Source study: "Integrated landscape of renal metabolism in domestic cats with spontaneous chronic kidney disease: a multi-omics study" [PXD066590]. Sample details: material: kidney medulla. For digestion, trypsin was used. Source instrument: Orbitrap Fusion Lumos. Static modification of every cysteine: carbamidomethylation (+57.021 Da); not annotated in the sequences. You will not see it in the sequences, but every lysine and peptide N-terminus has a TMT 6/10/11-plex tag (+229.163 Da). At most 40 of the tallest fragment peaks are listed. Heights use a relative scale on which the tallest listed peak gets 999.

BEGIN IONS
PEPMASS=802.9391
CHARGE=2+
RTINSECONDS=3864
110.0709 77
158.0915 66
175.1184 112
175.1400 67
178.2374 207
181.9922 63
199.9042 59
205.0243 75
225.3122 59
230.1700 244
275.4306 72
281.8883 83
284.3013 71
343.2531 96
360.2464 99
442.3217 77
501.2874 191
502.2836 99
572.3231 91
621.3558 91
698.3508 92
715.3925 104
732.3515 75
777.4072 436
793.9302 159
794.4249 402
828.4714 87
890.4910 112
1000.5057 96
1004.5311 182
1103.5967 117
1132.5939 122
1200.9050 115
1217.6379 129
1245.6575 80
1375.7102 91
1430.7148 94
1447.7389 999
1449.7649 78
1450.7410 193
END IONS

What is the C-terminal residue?
That is arginine (R).

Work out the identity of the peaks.
y1 175.12 | y6 715.39 | y7 828.47 | y9 1103.60 | y10 1217.64 | b3 502.28 | b5 777.41 | b6 890.49 | b7 1004.53 | b8 1132.59 | y1-NH3 158.09 | y6-NH3 698.35 | a2 360.25 | prec-H2O 2+ 793.93 | prec-NH3 2+ 794.42 | cleaved tag 230.17

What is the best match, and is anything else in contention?
1. GTNFQLNQLQGR (secure, 99%)